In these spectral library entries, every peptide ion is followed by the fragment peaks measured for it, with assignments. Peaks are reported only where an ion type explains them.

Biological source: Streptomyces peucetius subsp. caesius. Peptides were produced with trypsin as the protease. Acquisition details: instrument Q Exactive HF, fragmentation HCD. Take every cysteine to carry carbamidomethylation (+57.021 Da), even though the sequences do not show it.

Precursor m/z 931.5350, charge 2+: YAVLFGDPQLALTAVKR
#1 136.0760=0.17 <immonium Y>
#2 175.1193=0.16 <y1>
#3 185.1652=0.06 <internal-VL-CO>
#4 207.1131=0.14 <a2>
#5 213.1597=0.05 <internal-VL>
#6 226.1183=0.07 <internal-PQ>
#7 233.1657=0.07 <internal-LF-CO>
#8 235.1079=0.57 <b2>
#9 261.1597=0.07 <internal-LF>
#10 284.1962=0.07 <internal-AVL>
#11 320.1237=0.06 <internal-FGD>
#12 334.1764=0.48 <b3>
#13 419.2676=0.06 <a4>
#14 433.2103=0.06 <internal-LFGD>
#15 447.2607=0.05 <b4>
#16 548.8481=0.14 <y10++>
#17 574.3666=0.08 <y5>
#18 687.4515=0.06 <y6>
#19 758.4891=0.14 <y7>
#20 871.5734=0.06 <y8>
#21 1096.6846=1.00 <y10>
#22 1211.7129=0.08 <y11>
#23 1268.7357=0.35 <y12>
#24 1415.7998=0.29 <y13>
#25 1528.8860=0.09 <y14>
Confidence: 0.99

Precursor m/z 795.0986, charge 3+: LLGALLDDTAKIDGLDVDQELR
#1 171.1132=0.14 <internal-LG>
#2 175.1192=0.23 <y1>
#3 199.1809=1.00 <a2>
#4 200.1398=0.10 <internal-AK>
#5 227.1757=0.38 <b2>
#6 229.1194=0.08 <internal-LD>
#7 242.1501=0.58 <internal-LGA>
#8 284.1972=0.45 <b3>
#9 288.2043=0.23 <y2>
#10 327.2396=0.24 <a4>
#11 332.1101=0.08 <internal-DDT>
#12 355.2347=0.34 <b4>
#13 440.3261=0.11 <a5>
#14 468.3180=0.09 <b5>
#15 545.3043=0.49 <y4>
#16 660.3300=0.17 <y5>
#17 700.8673=0.08 <y12++>
#18 701.3710=0.08 <y12++ 13C>
#19 757.4026=0.13 <y21+++>
#20 759.3975=0.33 <y6>
#21 844.4315=0.08 <y15++>
#22 874.4243=0.31 <y7>
#23 901.9360=0.10 <y16++>
#24 958.4866=0.16 <y17++>
#25 1015.0300=0.08 <y18++>
#26 1044.5333=0.51 <y9>
#27 1079.0579=0.26 <y20++>
#28 1159.5603=0.63 <y10>
#29 1272.6438=0.49 <y11>
#30 1400.7419=0.19 <y12>
#31 1471.7808=0.11 <y13>
Confidence: 0.99

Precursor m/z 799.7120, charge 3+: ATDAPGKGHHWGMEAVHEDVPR
#1 173.0927=0.20 <b2>
#2 175.1187=0.31 <y1>
#3 255.1476=0.13 <y2-NH3>
#4 270.1086=0.83 <b3-H2O>
#5 272.1716=0.39 <y2>
#6 283.1761=0.35 <internal-PGK>
#7 288.1192=0.93 <b3>
#8 331.1638=0.14 <a4>
#9 359.1592=0.18 <b4>
#10 371.2410=1.00 <y3>
#11 376.6885=0.33 <y6++>
#12 477.2604=0.18 <internal-PGKGH>
#13 486.2680=0.37 <y4>
#14 614.3150=0.24 <internal-PGKGHH>
#15 615.3120=0.49 <y5>
#16 680.3275=0.43 <b8-H2O>
#17 713.3375=0.19 <y12++>
#18 752.3663=0.66 <y6>
#19 773.8576=0.12 <b15++>
#20 781.8740=0.15 <y13++>
#21 782.3766=0.19 <y13++ 13C>
#22 835.4064=0.23 <b9>
#23 851.4354=0.26 <y7>
#24 878.9127=0.14 <y15++>
#25 922.4802=0.31 <y8>
#26 971.4698=0.13 <y17++>
#27 972.4623=0.20 <b10>
#28 1010.9823=0.12 <y18-H2O++>
#29 1019.9872=0.74 <y18++>
#30 1051.5206=0.20 <y9>
#31 1182.5652=0.16 <y10>
#32 1239.5806=0.73 <y11>
#33 1425.6632=0.43 <y12>
#34 1562.7236=0.13 <y13>
Confidence: 0.99

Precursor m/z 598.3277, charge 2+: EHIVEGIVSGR
#1 84.0450=0.07 <immonium E-H2O>
#2 86.0970=0.22 <immonium L/I>
#3 110.0716=0.29 <immonium H>
#4 158.0927=0.07 <y1-NH3>
#5 175.1191=0.26 <y1>
#6 223.1567=0.08 <internal-HI-CO>
#7 239.1140=0.06 <a2>
#8 249.0984=0.95 <b2-H2O>
#9 251.1520=0.08 <internal-HI>
#10 267.1090=1.00 <b2>
#11 319.1724=0.06 <y3>
#12 362.1825=0.32 <b3-H2O>
#13 380.1935=0.55 <b3>
#14 418.2416=0.07 <y4>
#15 461.2500=0.07 <b4-H2O>
#16 588.3477=0.39 <y6>
#17 717.3896=0.51 <y7>
#18 816.4582=0.91 <y8>
#19 929.5427=0.57 <y9>
Confidence: 0.99